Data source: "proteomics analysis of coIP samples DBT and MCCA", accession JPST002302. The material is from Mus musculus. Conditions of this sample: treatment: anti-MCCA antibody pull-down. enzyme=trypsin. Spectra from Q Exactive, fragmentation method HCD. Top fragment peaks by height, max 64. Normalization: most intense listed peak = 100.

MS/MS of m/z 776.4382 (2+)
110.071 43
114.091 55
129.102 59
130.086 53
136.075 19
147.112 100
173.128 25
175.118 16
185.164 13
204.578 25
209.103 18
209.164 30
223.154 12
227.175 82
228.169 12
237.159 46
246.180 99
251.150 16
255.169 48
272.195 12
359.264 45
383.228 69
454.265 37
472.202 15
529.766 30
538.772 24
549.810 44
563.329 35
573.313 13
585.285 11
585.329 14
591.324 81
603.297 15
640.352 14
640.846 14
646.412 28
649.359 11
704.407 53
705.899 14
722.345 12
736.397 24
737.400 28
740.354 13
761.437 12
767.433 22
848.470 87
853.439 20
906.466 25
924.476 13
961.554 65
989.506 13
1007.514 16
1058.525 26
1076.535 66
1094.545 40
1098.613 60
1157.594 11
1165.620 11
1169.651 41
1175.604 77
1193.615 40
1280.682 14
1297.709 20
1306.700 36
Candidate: [Acetyl]-VLQAHISDTSVIVK
Estimated probability: 90%
Theoretical neutral mass: 1550.8668 Da
Organism: Mus musculus
Neutral mass: 1550.862 Da
Residues the ladder does not order: none
Fragment assignments: y1 = 147.11 | y2 = 246.18 | y3 = 359.26 | y6 = 646.41 | y7 = 761.44 | y8 = 848.47 | y9 = 961.55 | y10 = 1098.61 | y10++ = 549.81 | y11 = 1169.65 | y11++ = 585.33 | y12 = 1297.71 | y12++ = 649.36 | y13++ = 705.90 | b2 = 255.17 | b3 = 383.23 | b4 = 454.27 | b5 = 591.32 | b6 = 704.41 | b8 = 906.47 | b9 = 1007.51 | b10 = 1094.55 | b11 = 1193.62 | b12 = 1306.70 | y1-H2O = 129.10 | y1-NH3 = 130.09 | y2-H2O = 228.17 | y12-NH3 = 1280.68 | y12-H2O++ = 640.35 | y12-NH3++ = 640.85 | b2-H2O = 237.16 | b5-H2O = 573.31 | b9-H2O = 989.51 | b10-H2O = 1076.54 | b10-H2O++ = 538.77 | b11-H2O = 1175.60 | a1 = 114.09 | a2 = 227.18 | a5 = 563.33 | a11 = 1165.62 | precursor-H2O++ = 767.43 | int AH = 209.10 | int HI-CO = 223.15 | int HI = 251.15 | imm. H = 110.07